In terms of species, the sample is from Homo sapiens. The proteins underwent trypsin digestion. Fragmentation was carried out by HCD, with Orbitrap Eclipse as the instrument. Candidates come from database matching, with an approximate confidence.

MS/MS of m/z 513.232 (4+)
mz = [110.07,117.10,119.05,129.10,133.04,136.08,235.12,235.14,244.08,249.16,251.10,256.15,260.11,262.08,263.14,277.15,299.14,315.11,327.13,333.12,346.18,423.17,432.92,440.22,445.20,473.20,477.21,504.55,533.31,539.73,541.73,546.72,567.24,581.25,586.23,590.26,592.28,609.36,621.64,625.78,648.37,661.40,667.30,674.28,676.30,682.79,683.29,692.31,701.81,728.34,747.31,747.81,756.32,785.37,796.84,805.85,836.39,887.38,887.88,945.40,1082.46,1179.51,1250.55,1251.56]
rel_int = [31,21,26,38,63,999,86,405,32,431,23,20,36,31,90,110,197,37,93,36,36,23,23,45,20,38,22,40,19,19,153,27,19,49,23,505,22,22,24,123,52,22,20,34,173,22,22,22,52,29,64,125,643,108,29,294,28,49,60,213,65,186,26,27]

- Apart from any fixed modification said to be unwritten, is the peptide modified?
  Yes, this peptide carries carbamidomethylation on C5 and carbamidomethylation on C10.

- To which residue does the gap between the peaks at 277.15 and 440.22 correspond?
  The difference is 163.07, which corresponds to tyrosine (Y), residue mass 163.06.

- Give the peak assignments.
  110.07: imm. H, 133.04: imm. C(cam), 136.08: imm. Y, 235.12: internal-PH, 235.14: internal-YV-CO, 244.08: internal-C[Carbamidomethyl]T-H2O, 249.16: a(2), 260.11: internal-VC[Carbamidomethyl], 262.08: internal-C[Carbamidomethyl]T, 263.14: internal-YV, 277.15: b(2), 299.14: internal-YY-CO, 315.11: internal-C[Carbamidomethyl]TA-H2O, 327.13: internal-YY, 333.12: internal-C[Carbamidomethyl]TA, 423.17: internal-YVC[Carbamidomethyl], 440.22: b(3), 473.20: y(7)(2+), 504.55: y(12)(3+), 541.73: y(8)(2+), 581.25: y(9)-H2O(2+), 586.23: internal-YYVC[Carbamidomethyl], 590.26: y(9)(2+), 625.78: y(10)(2+), 667.30: y(11)-H2O(2+), 676.30: y(11)(2+), 728.34: y(5), 747.31: y(12)-H2O(2+), 747.81: y(12)-NH3(2+), 756.32: y(12)(2+), 785.37: y(6), 796.84: y(13)-H2O(2+), 805.85: y(13)(2+), 887.38: y(14)(2+), 887.88: y(14)(2+)+i, 945.40: y(7), 1082.46: y(8), 1179.51: y(9), 1250.55: y(10), 1251.56: y(10)+i

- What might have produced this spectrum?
  LYYVC[Carbamidomethyl]TAPHC[Carbamidomethyl]GHRWTE
Confidence: 0.99

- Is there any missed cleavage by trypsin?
  1; cleavage was missed after R13.

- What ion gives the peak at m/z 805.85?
  It is y(13)(2+) at m/z 805.85: the last 13 residues (VCTAPHCGHRWTE), charge 2+.

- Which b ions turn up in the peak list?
  b2 and b3.

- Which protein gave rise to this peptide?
  DNA-directed RNA polymerase II subunit RPB9 (POLR2I, P36954), residues 110 to 125.